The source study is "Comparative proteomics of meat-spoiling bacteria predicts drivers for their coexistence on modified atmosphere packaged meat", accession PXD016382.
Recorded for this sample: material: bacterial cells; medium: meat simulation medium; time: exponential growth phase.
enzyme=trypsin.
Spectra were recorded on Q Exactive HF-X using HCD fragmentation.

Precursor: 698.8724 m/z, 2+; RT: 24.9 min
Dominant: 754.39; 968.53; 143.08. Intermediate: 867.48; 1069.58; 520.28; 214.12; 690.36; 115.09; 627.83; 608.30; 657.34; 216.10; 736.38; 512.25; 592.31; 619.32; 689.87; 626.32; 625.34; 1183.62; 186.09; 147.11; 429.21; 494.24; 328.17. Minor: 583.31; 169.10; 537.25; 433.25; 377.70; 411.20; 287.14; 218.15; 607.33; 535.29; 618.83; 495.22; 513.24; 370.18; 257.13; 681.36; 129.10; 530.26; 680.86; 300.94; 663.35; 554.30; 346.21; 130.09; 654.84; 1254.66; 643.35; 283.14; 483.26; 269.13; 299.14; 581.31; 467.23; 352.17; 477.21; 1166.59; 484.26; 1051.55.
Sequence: AAANTTLPHSSGAAK
Confidence in the match: 99%
Modifications: none
Molecular formula: C58H97N19O21
Calculated mass: 1395.7106 Da
Explained intensity: 86%
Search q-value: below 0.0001
Observed mass: 1395.730 Da
Residues whose order the peaks leave open: G12-A13
Matched peaks:
m/z 147.11: y1
m/z 218.15: y2
m/z 346.21: y4
m/z 433.25: y5
m/z 520.28: y6
m/z 657.34: y7
m/z 754.39: y8
m/z 377.70: y8++
m/z 867.48: y9
m/z 968.53: y10
m/z 1069.58: y11
m/z 535.29: y11++
m/z 1183.62: y12
m/z 592.31: y12++
m/z 1254.66: y13
m/z 627.83: y13++
m/z 663.35: y14++
m/z 143.08: b2
m/z 214.12: b3
m/z 328.17: b4
m/z 429.21: b5
m/z 530.26: b6
m/z 643.35: b7
m/z 129.10: y1-H2O
m/z 130.09: y1-NH3
m/z 736.38: y8-H2O
m/z 1166.59: y12-NH3
m/z 583.31: y12-H2O++
m/z 618.83: y13-H2O++
m/z 619.32: y13-NH3++
m/z 654.84: y14-NH3++
m/z 411.20: b5-H2O
m/z 512.25: b6-H2O
m/z 625.34: b7-H2O
m/z 626.32: b7-NH3
m/z 115.09: a2
m/z 689.87: p-H2O++
m/z 690.36: p-NH3++
m/z 186.09: internal AN
m/z 216.10: internal NT
m/z 257.13: internal AAN
m/z 269.13: internal ANT-H2O
m/z 287.14: internal ANT
m/z 537.25: internal PHSSGA